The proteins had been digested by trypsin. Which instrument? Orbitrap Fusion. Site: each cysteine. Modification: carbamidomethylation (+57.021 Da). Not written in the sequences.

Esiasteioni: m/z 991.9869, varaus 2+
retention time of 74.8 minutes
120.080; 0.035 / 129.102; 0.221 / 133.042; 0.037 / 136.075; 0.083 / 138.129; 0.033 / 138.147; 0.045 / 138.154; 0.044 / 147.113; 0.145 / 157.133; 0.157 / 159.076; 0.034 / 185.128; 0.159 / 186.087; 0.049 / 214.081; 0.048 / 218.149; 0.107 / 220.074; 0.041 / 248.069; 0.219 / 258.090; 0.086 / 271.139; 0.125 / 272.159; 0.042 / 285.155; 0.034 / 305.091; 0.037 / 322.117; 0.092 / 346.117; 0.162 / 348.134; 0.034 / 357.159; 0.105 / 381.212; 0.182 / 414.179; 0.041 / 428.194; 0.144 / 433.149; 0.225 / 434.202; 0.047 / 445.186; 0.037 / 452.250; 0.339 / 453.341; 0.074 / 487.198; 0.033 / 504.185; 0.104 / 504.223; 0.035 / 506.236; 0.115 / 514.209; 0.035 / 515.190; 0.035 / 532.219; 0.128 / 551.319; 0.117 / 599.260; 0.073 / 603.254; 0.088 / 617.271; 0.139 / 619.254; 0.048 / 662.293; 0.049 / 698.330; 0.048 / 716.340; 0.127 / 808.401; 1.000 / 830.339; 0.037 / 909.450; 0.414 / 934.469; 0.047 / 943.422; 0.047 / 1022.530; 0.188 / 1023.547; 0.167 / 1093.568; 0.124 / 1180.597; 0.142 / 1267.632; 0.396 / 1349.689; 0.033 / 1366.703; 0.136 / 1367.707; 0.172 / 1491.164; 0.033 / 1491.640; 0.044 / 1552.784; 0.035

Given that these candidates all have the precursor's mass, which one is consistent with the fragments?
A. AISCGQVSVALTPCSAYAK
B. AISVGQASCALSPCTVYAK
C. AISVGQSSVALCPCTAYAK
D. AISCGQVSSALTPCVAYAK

AISCGQVSSALTPCVAYAK, labeled D. The b and y ion matches total 11 for A, 5 for B, 6 for C and 16 for D.

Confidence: very high
Ions assigned: 129.102 is y1-18 | 133.042 is imm(C(cam)) | 136.075 is imm(Y) | 147.113 is y1 | 157.133 is a2 | 159.076 is int SA | 185.128 is b2 | 186.087 is int GQ | 218.149 is y2 | 220.074 is int SC-28 | 248.069 is int SC | 258.090 is int PC | 272.159 is b3 | 285.155 is int GQV | 305.091 is int SCG | 346.117 is int CGQ | 357.159 is int PCV | 381.212 is y3 | 414.179 is b4-18 | 428.194 is int PCVA | 433.149 is int SCGQ | 445.186 is int CGQV | 452.250 is y4 | 551.319 is y5 | 599.260 is b6-18 | 617.271 is b6 | 662.293 is int PCVAYA | 698.330 is b7-18 | 716.340 is b7 | 808.401 is y7 | 909.450 is y8 | 943.422 is b10-18 | 1022.530 is y9 | 1093.568 is y10 | 1180.597 is y11 | 1267.632 is y12 | 1366.703 is y13 | 1367.707 is y13+i